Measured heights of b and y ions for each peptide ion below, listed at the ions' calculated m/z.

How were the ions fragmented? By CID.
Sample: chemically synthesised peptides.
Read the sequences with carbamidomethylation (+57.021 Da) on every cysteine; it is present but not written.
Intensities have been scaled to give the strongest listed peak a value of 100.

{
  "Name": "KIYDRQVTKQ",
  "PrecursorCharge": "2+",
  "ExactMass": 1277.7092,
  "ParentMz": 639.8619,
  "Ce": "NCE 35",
  "mzs": [275.1714,376.2191,405.2496,475.2875,502.7798,519.2723,520.2766,566.8273,575.8144,603.3461,676.3777,759.4471,804.4363,874.4741,903.5047,1004.5524,1037.5375,1132.6473,1150.6215],
  "intensities": [4,4,1,1,9,9,13,100,23,1,2,16,3,3,15,12,12,7,3],
  "ann": ["y2","y3","b3","y4","b8++","y8++","b4","b9++","y9++","y5","b5","y6","b6","y7","b7","b8","y8","b9","y9"]
}

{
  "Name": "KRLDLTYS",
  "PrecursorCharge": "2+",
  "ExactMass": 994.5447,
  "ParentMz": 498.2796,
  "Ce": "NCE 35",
  "mzs": [269.1132,285.2033,364.2267,370.1609,398.2874,445.7584,483.2449,513.3143,598.2719,626.3984,711.3560,727.4461,867.4570,890.5094],
  "intensities": [25,3,3,2,2,100,6,17,2,20,3,30,3,5],
  "ann": ["y2","b2","b6++","y3","b3","b7++","y4","b4","y5","b5","y6","b6","y7","b7"]
}

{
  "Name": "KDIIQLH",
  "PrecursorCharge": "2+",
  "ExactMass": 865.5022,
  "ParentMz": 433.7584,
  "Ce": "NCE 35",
  "mzs": [156.0768,244.1292,269.1608,299.6816,312.1974,356.2236,357.2133,369.7109,397.2194,470.2973,510.3035,598.3559,623.3875,711.4399,738.4145],
  "intensities": [46,10,16,2,3,5,13,2,14,14,32,10,39,49,100],
  "ann": ["y1","b2","y2","b5++","y5++","b6++","b3","y6++","y3","b4","y4","b5","y5","b6","y6"]
}

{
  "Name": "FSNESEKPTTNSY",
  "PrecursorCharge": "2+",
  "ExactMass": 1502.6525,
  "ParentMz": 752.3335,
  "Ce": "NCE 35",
  "mzs": [235.1077,269.1132,349.1506,383.1561,460.2114,478.1932,484.2038,513.7405,565.2253,578.2618,618.2806,635.2833,661.7966,678.7993,682.3043,694.2679,810.3992,822.3629,919.4156,939.4418,1020.4633,1026.4739,1121.5110,1155.5165,1235.5538,1269.5593,1322.5859,1356.5914],
  "intensities": [2,16,2,9,2,25,9,1,12,2,14,38,88,10,100,49,44,48,2,33,32,58,34,14,34,8,5,2],
  "ann": ["b2","y2","b3","y3","b8++","b4","y4","y9++","b5","y10++","b11++","y11++","b12++","y12++","y6","b6","y7","b7","b8","y8","b9","y9","b10","y10","b11","y11","b12","y12"]
}

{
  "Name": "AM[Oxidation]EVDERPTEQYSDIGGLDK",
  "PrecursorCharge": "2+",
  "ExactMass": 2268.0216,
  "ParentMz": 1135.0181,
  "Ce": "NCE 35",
  "mzs": [432.2453,447.1908,489.2667,562.2177,602.3508,717.3777,776.8328,789.8915,804.4098,834.3463,847.3615,854.4128,911.9263,919.3991,947.9098,961.4605,967.4731,1004.4518,1045.4619,1061.9653,1095.5317,1099.4995,1174.5045,1302.5631,1422.6747,1465.6263,1552.6584,1578.7759,1667.6853,1707.8184,1780.7694,1837.7909,1894.8124],
  "intensities": [6,3,18,6,61,7,1,12,10,3,10,100,6,1,6,13,12,4,4,18,18,9,9,7,13,9,6,7,36,15,10,1,3],
  "ann": ["y4","b4","y5","b5","y6","y7","b13++","y14++","y8","b14++","b7","y15++","y16++","b16++","b17++","y17++","y9","b18++","b9","b19++","y10","y19++","b10","b11","y13","b12","b13","y14","b14","y15","b15","b16","b17"]
}

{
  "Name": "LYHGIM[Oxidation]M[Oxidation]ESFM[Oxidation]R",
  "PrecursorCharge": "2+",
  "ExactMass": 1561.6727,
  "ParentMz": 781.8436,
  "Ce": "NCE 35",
  "mzs": [322.1544,414.2136,471.2350,556.2548,584.3191,643.7700,685.2974,725.3016,731.3545,832.3328,979.3682,1007.4325,1092.4523,1149.4738,1241.5330],
  "intensities": [3,24,6,12,12,100,3,6,6,6,15,6,6,35,3],
  "ann": ["y2","b3","b4","y4","b5","y10++","y5","y11++","b6","y6","y7","b8","y8","y9","b10"]
}

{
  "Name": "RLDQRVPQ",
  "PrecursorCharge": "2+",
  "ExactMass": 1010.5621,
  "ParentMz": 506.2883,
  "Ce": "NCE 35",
  "mzs": [244.1292,270.1924,314.1823,335.1932,343.1976,385.2194,428.2378,433.2538,499.2987,627.3573,669.3791,742.3842,768.4475,855.4683],
  "intensities": [20,4,1,21,3,100,8,11,6,76,2,3,2,3],
  "ann": ["y2","b2","y5++","b5++","y3","b3","y7++","b7++","y4","y5","b5","y6","b6","y7"]
}

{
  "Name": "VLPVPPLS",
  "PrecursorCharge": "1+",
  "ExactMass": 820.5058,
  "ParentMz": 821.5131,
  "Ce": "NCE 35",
  "mzs": [316.1867,409.2809,413.2395,506.3337,609.3607,716.4705,722.4447],
  "intensities": [3,2,100,2,56,12,6],
  "ann": ["y3","b4","y4","b5","y6","b7","y7"]
}

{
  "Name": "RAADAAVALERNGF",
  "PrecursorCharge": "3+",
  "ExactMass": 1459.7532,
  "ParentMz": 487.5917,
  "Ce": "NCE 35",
  "mzs": [166.0863,223.1077,228.1455,243.1270,278.6455,299.1826,328.1797,337.1506,363.6983,368.1928,403.7114,414.2096,420.2403,453.2456,493.2518,556.2838,562.8122,617.3148,619.8336,622.2944,648.3444,652.8333,655.3522,726.3893,735.3784,806.4155],
  "intensities": [16,5,5,4,4,2,51,10,56,12,20,10,56,7,2,28,69,6,17,44,100,4,32,30,16,7],
  "ann": ["y1","y2","b2","b5++","b6++","b3","b7++","y3","b8++","y6++","y7++","b4","b9++","y8++","y4","b6","b11++","y12++","b12++","y5","b13++","y13++","b7","b8","y6","y7"]
}

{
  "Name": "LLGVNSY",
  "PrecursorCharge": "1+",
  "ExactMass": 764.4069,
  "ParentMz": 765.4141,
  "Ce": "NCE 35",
  "mzs": [227.1754,269.1132,284.1969,383.1561,482.2245,497.3082,539.2460,584.3402,652.3301],
  "intensities": [3,5,12,58,8,46,53,100,19],
  "ann": ["b2","y2","b3","y3","y4","b5","y5","b6","y6"]
}

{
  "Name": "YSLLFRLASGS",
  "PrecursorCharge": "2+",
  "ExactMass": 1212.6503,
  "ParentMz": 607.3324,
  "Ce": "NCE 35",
  "mzs": [250.1034,251.1026,321.1405,364.1867,390.7238,434.2245,447.2658,477.2708,482.2847,525.8007,554.8111,590.3256,624.3392,737.3940,780.4403,850.4781,893.5244,963.5622,964.5615,1050.5942,1051.5935,1108.6150],
  "intensities": [11,6,3,12,3,10,2,22,14,17,26,97,8,74,16,30,16,22,100,6,17,1],
  "ann": ["y3","b2","y4","b3","b6++","y5","b7++","b4","y9++","y10++","b10++","y6","b5","y7","b6","y8","b7","y9","b8","y10","b9","b10"]
}

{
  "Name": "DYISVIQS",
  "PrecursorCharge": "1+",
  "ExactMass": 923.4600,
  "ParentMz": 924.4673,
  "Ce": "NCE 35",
  "mzs": [279.0975,347.1925,392.1816,446.2609,479.2137,533.2930,578.2820,646.3770,691.3661,819.4247],
  "intensities": [4,5,8,5,4,10,46,10,100,38],
  "ann": ["b2","y3","b3","y4","b4","y5","b5","y6","b6","b7"]
}

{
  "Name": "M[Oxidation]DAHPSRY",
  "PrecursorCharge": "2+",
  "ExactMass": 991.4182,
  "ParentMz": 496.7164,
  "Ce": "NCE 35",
  "mzs": [182.0812,263.0696,330.1666,334.1067,338.1823,365.6852,406.1794,425.2143,471.1656,522.2671,568.2184,659.3260],
  "intensities": [2,2,29,4,2,4,20,5,36,100,1,16],
  "ann": ["y1","b2","y5++","b3","y2","y6++","b7++","y3","b4","y4","b5","y5"]
}